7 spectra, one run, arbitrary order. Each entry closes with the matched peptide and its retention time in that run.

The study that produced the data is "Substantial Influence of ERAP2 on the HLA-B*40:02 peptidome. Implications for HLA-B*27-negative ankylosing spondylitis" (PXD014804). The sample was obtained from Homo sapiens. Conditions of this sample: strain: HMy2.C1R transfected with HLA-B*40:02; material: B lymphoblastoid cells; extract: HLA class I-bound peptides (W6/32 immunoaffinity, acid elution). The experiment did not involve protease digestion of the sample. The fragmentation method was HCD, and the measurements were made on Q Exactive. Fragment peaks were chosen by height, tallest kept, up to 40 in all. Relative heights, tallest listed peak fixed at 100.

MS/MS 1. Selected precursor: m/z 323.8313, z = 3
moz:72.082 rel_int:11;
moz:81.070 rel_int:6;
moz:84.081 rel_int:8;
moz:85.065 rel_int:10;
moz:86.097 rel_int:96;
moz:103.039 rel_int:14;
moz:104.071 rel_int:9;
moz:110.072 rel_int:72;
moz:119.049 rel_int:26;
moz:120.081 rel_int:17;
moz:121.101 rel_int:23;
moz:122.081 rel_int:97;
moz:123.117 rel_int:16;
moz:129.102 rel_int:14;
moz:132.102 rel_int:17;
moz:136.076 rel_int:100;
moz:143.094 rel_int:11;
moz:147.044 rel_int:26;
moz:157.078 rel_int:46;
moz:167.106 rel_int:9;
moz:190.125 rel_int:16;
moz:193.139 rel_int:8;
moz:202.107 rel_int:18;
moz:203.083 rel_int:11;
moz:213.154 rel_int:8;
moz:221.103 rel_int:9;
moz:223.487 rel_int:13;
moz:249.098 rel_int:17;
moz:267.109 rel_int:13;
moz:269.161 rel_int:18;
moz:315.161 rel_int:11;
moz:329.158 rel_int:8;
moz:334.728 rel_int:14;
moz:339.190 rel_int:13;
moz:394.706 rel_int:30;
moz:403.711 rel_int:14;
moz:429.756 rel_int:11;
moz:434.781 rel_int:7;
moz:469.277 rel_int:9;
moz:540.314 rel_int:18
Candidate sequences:
#1 YEHASIHL [0.99]
Matched peaks:
* 86.10 = immonium L/I
* 110.07 = immonium H
* 132.10 = y1
* 136.08 = immonium Y
* 249.10 = EH-H2O internal
* 267.11 = EH internal
* 269.16 = y2
* 339.19 = y6++
* 394.71 = y7-H2O++
* 403.71 = y7++
* 469.28 = y4
* 540.31 = y5
tR = 46.1 min

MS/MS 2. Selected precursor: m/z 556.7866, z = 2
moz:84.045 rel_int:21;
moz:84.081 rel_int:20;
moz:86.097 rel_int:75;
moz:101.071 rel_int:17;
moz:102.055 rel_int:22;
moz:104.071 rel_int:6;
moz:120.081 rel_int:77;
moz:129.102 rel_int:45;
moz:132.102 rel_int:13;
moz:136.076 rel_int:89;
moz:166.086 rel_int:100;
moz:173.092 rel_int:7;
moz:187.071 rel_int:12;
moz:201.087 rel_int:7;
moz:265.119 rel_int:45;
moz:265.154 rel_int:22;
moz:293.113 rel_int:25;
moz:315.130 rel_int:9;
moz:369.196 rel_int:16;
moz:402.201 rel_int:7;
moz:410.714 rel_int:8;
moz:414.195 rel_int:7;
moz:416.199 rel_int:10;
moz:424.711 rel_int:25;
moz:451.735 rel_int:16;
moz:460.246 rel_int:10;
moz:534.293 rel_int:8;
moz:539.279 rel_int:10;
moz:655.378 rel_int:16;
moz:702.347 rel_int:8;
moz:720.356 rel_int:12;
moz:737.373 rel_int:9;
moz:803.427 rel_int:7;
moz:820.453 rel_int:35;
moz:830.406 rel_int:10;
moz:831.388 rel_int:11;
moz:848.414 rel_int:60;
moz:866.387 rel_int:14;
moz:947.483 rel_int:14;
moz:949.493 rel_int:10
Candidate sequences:
#1 YEKLGEQVF [0.99]
Matched peaks:
* 84.05 = immonium E-H2O
* 84.08 = immonium K-NH3
* 86.10 = immonium L/I
* 101.07 = immonium Q
* 102.06 = immonium E
* 120.08 = immonium F
* 136.08 = immonium Y
* 166.09 = y1
* 187.07 = GE internal
* 265.12 = a2
* 265.15 = y2
* 293.11 = b2
* 315.13 = GEQ internal
* 414.20 = GEQV internal
* 416.20 = b7-NH3++
* 424.71 = b7++
* 534.29 = b4
* 702.35 = b6-H2O
* 720.36 = b6
* 803.43 = y7-NH3
* 820.45 = y7
* 830.41 = b7-H2O
* 831.39 = b7-NH3
* 848.41 = b7
* 947.48 = b8
* 949.49 = y8
tR = 63.8 min

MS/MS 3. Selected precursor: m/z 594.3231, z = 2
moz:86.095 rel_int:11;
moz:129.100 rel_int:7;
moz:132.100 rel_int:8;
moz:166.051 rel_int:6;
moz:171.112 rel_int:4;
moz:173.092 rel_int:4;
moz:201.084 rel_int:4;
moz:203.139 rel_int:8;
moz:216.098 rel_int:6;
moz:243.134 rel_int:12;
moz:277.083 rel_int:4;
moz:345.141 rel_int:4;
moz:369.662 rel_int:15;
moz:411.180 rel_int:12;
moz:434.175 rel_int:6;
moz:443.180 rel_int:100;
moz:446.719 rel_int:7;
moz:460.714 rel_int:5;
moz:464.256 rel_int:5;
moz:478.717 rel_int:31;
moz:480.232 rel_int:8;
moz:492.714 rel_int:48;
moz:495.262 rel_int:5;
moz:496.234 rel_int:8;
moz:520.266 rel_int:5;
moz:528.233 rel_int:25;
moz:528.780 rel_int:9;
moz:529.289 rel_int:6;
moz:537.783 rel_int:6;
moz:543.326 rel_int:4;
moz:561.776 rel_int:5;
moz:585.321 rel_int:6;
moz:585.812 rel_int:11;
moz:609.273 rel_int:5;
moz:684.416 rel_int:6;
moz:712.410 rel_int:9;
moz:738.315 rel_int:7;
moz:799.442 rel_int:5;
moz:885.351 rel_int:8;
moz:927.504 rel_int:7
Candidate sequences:
#1 AERKNISQEL [0.99]
Matched peaks:
* 86.10 = immonium L/I
* 132.10 = y1
* 173.09 = a2
* 201.08 = b2
* 243.13 = y2-H2O
* 345.14 = SQE internal
* 464.26 = b8++
* 520.27 = b9-NH3++
* 528.78 = b9++
* 585.32 = p-H2O++
* 585.81 = p-NH3++
* 684.42 = a6
* 712.41 = b6
* 799.44 = b7
* 927.50 = b8
Likely interfering peptide: REGHEEM(ox)VAL [z=2] - y2 203.14, b4 480.23, b5 609.27, b6 738.32, b7 885.35
tR = 34.5 min

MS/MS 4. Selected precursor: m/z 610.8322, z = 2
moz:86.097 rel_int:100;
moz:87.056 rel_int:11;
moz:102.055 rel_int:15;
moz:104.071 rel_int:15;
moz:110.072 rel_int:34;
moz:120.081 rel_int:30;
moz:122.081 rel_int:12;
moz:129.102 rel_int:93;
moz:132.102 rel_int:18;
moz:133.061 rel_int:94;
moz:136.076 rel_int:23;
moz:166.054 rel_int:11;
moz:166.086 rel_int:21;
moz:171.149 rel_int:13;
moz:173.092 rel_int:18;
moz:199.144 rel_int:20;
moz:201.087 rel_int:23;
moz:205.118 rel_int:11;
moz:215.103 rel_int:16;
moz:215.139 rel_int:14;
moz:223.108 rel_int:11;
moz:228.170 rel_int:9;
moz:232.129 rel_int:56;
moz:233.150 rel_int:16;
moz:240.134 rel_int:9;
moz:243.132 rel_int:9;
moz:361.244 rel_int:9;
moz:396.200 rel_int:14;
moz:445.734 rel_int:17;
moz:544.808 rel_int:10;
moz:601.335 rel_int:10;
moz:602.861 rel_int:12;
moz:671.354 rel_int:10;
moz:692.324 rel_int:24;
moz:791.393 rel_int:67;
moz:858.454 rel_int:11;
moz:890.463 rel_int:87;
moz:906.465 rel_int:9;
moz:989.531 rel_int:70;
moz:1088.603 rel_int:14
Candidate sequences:
#1 KEYDGVVVVVN [0.99]
Matched peaks:
* 87.06 = immonium N
* 102.06 = immonium E
* 133.06 = y1
* 136.08 = immonium Y
* 171.15 = VV-CO internal
* 199.14 = VV internal
* 215.10 = y2-NH3
* 232.13 = y2
* 240.13 = b2-H2O
* 396.20 = b7++
* 445.73 = b8++
* 544.81 = b10++
* 692.32 = b6
* 791.39 = b7
* 890.46 = b8
* 989.53 = b9
* 1088.60 = b10
tR = 60.6 min

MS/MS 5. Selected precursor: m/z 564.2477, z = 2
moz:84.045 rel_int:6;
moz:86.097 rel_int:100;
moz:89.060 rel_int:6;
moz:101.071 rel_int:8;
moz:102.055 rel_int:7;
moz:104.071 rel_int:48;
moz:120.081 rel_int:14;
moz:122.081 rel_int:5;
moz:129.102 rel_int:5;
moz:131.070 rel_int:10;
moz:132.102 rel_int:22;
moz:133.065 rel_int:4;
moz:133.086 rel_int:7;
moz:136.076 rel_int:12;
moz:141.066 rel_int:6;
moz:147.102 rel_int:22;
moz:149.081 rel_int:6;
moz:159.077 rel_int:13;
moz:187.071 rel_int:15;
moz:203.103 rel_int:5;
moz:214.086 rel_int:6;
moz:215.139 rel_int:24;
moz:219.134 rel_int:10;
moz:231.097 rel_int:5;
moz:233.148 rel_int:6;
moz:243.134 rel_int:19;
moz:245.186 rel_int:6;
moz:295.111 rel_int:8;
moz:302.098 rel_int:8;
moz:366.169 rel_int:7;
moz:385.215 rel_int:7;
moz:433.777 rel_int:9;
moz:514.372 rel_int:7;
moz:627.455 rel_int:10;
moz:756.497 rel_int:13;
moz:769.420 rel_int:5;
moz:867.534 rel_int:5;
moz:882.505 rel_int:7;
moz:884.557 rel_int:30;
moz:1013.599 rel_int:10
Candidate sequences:
#1 GEDAELFM(ox)SL [0.99]
Matched peaks:
* 84.05 = immonium E-H2O
* 86.10 = immonium L/I
* 102.06 = immonium E
* 120.08 = immonium F
* 132.10 = y1
* 159.08 = a2
* 187.07 = b2
* 219.13 = y2
* 302.10 = b3
* 366.17 = y3
Likely interfering peptide: IEQEIRILL [z=2] - b2 243.13, y2 245.19, y4 514.37, y5 627.46, y6 756.50, b6 769.42, b7 882.51, y7 884.56, y8 1013.60
tR = 90.3 min

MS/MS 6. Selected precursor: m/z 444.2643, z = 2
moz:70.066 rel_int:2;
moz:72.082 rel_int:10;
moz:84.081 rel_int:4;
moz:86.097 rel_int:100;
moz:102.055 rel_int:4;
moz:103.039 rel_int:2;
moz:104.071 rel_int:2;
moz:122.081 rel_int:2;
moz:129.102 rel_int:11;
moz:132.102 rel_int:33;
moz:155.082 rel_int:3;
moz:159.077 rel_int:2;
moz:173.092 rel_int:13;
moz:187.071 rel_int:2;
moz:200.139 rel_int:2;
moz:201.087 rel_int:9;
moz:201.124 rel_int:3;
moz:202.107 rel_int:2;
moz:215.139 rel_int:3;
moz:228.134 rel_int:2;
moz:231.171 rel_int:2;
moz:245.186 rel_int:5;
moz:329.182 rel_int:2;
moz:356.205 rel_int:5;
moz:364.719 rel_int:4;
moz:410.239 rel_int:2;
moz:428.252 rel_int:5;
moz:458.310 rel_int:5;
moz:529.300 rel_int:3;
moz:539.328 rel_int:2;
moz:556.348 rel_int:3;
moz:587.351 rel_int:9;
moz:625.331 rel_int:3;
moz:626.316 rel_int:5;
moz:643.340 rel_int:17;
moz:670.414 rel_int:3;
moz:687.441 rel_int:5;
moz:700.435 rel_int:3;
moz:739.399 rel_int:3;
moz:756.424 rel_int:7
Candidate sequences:
#1 AEKVTNLL [0.95]
Matched peaks:
* 72.08 = immonium V
* 84.08 = immonium K-NH3
* 86.10 = immonium L/I
* 102.06 = immonium E
* 132.10 = y1
* 173.09 = a2
* 200.14 = NL-CO internal
* 201.09 = b2
* 201.12 = VT internal
* 228.13 = NL internal
* 245.19 = y2
* 329.18 = b3
* 410.24 = b4-H2O
* 428.25 = b4
* 529.30 = b5
* 625.33 = b6-H2O
* 626.32 = b6-NH3
* 643.34 = b6
* 670.41 = y6-NH3
* 687.44 = y6
* 739.40 = b7-NH3
* 756.42 = b7
tR = 57.4 min

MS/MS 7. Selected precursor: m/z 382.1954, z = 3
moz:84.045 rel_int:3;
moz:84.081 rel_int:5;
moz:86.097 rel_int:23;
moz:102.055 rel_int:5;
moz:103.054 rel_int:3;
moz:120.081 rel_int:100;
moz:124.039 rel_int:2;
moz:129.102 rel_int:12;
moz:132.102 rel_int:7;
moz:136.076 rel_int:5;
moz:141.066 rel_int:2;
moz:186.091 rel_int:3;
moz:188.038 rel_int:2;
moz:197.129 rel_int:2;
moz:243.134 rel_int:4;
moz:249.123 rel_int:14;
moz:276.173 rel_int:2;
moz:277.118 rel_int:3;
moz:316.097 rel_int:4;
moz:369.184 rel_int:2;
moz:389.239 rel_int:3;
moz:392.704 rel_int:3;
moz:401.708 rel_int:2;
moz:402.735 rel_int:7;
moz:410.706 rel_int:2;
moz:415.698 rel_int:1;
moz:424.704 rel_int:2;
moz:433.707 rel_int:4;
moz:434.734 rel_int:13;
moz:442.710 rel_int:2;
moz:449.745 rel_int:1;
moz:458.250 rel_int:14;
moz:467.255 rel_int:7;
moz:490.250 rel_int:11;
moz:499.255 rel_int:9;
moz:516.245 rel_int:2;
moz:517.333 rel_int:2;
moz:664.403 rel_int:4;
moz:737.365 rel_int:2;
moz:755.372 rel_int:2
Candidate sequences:
#1 FEGM(ox)FKKEL [0.99]
Matched peaks:
* 84.05 = immonium E-H2O
* 84.08 = immonium K-NH3
* 86.10 = immonium L/I
* 102.06 = immonium E
* 120.08 = immonium F
* 132.10 = y1
* 243.13 = y2-H2O
* 249.12 = a2
* 276.17 = FK internal
* 277.12 = b2
* 389.24 = y3
* 402.74 = y7-CH4SO++
* 434.73 = y7++
* 467.26 = y8-CH4SO++
* 490.25 = y8-H2O++
* 499.26 = y8++
* 517.33 = y4
* 664.40 = y5
tR = 47.1 min